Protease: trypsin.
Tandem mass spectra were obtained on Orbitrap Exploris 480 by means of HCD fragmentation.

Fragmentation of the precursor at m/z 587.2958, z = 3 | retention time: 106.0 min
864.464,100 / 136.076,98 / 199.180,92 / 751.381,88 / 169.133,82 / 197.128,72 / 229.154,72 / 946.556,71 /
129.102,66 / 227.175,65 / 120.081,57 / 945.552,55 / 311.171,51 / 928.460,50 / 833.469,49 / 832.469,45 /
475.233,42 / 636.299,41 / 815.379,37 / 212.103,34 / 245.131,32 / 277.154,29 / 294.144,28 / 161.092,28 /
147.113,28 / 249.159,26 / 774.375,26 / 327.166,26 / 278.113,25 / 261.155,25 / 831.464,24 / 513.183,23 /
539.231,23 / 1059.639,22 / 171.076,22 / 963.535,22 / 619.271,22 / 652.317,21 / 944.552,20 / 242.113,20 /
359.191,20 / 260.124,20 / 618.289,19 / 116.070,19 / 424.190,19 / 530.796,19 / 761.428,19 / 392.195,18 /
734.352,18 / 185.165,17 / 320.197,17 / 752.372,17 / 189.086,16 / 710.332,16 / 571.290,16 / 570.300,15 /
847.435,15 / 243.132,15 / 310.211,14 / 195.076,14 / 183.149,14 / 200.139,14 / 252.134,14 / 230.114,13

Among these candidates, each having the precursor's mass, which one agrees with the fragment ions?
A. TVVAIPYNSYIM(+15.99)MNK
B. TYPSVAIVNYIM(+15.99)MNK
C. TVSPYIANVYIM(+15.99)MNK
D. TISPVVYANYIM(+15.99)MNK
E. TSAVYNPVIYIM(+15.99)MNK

Answer: E (TSAVYNPVIYIM(+15.99)MNK).

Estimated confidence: fairly high
Alternatives: TSAVYNPVIYIMM(+15.99)NK, very low
Explained peaks (first sequence):
| m/z | ion |
|---|---|
| 864.464 | y7-CH4SO |
| 136.076 | Y immonium |
| 751.381 | y6-CH4SO |
| 129.102 | y1-H2O |
| 311.171 | internal-NPV |
| 928.460 | y7 |
| 475.233 | y4-CH4SO |
| 636.299 | b6 |
| 815.379 | y6 |
| 161.092 | a2 |
| 147.113 | y1 |
| 261.155 | y2 |
| 539.231 | y4 |
| 171.076 | b2-H2O |
| 963.535 | y8-CH4SO |
| 619.271 | b6-NH3 |
| 652.317 | y5 |
| 242.113 | b3-H2O |
| 359.191 | b4 |
| 260.124 | b3 |
| 618.289 | b6-H2O |
| 424.190 | internal-YIM(+15.99) |
| 392.195 | y3 |
| 189.086 | b2 |
| 310.211 | internal-PVI |